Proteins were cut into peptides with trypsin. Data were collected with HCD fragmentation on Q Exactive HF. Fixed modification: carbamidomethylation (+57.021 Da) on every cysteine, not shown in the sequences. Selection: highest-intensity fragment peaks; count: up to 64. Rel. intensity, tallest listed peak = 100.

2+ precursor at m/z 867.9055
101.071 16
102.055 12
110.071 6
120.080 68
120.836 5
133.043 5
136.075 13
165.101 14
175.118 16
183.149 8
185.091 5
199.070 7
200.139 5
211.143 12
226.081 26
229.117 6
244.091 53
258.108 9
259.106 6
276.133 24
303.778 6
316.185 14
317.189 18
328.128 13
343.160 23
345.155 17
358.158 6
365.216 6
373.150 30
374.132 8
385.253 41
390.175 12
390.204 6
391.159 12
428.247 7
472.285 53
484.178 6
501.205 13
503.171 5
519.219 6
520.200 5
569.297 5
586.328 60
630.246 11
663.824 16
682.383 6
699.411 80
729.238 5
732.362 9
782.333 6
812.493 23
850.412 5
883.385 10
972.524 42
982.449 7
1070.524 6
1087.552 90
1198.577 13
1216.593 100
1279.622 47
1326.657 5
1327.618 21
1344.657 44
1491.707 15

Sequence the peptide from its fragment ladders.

From precursor m/z 867.9055 and charge 2+, the neutral mass comes to 1733.796 Da.

y series, reading in from the C-terminus, initial value water plus a proton (19.018):
y1 175.118: +156.100 = R
y3 385.253: +210.135 = a gap (could be L/I + P, in either order)
y4 472.285: +87.032 = S
y5 586.328: +114.043 = N
y6 699.411: +113.083 = L/I
y7 812.493: +113.082 = L/I
y8 972.524: +160.031 = C(+57.02)
y9 1087.552: +115.028 = D
y10 1216.593: +129.041 = E
y11 1344.657: +128.064 = Q
y12 1491.707: +147.050 = F
Step from the final y ion to the whole peptide (MH+): 243.10 = a gap (could be D + Q, or E + N, or G + W, in either order)

b ladder, read from the N-terminal end, beginning with a proton (1.007):
b2 244.091: +243.084 = a gap (could be D + Q, or E + N, or G + W, in either order)
b3 391.159: +147.068 = F
b4 519.219: +128.060 = Q

Together the steps give <243.084>FQEDCLLNS<210.135>R, with each open stretch written as its mass. L is written for L/I.

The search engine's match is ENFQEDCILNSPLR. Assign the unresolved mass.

243.084 = EN (calculated 243.086)
210.135 = PL (calculated 210.137)
The whole peptide comes to 1733.804 Da, against 1733.796 measured.

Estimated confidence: very high, 99%
Fragment ions:
m/z 175.118: y1
m/z 385.253: y3
m/z 472.285: y4
m/z 586.328: y5
m/z 699.411: y6
m/z 812.493: y7
m/z 972.524: y8
m/z 1087.552: y9
m/z 1216.593: y10
m/z 1344.657: y11
m/z 1491.707: y12
m/z 244.091: b2
m/z 391.159: b3
m/z 519.219: b4
m/z 569.297: y5-NH3
m/z 682.383: y6-NH3
m/z 1070.524: y9-NH3
m/z 1198.577: y10-H2O
m/z 1327.618: y11-NH3
m/z 663.824: y11-H2O^2
m/z 226.081: b2-H2O
m/z 373.150: b3-H2O
m/z 374.132: b3-NH3
m/z 501.205: b4-H2O
m/z 630.246: b5-H2O
m/z 102.055: a1
m/z 183.149: internal PL-CO
m/z 185.091: internal SP
m/z 211.143: internal PL
m/z 258.108: internal QE
m/z 276.133: internal FQ
m/z 390.175: internal NFQ
m/z 428.247: internal ILNS
m/z 520.200: internal FQED
m/z 101.071: imm. Q
m/z 120.080: imm. F
m/z 133.043: imm. C(cam)